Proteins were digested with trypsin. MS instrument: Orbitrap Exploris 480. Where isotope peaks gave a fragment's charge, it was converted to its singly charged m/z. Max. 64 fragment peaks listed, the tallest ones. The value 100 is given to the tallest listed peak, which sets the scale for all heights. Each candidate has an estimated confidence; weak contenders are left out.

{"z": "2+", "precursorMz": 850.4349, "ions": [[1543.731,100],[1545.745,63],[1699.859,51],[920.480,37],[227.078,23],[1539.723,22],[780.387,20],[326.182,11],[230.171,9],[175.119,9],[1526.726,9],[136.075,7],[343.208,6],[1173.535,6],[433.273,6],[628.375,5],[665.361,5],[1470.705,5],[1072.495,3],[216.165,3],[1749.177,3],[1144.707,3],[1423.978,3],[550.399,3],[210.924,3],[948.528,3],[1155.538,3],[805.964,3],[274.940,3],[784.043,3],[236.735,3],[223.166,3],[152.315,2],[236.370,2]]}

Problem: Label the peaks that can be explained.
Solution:
imm(Y) 136.075
y1+ 175.119
y3-NH3+ 326.182
y3+ 343.208
b2+ 433.273
y6+ 628.375
b4+ 665.361
b5+ 780.387
y8+ 920.480
b7+ 1072.495
b8-H2O+ 1155.538
b8+ 1173.535
prec+ 1699.859

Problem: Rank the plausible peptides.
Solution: [TMTpro]-GATMDYETLAPAR
Match confidence: 0.99
Competing matches: none

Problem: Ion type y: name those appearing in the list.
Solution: y1, y3, y6 and y8.

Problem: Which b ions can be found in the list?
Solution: b2, b4, b5, b7 and b8.

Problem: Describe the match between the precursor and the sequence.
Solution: Theory gives m/z 850.4359; the error is then -1.1 ppm.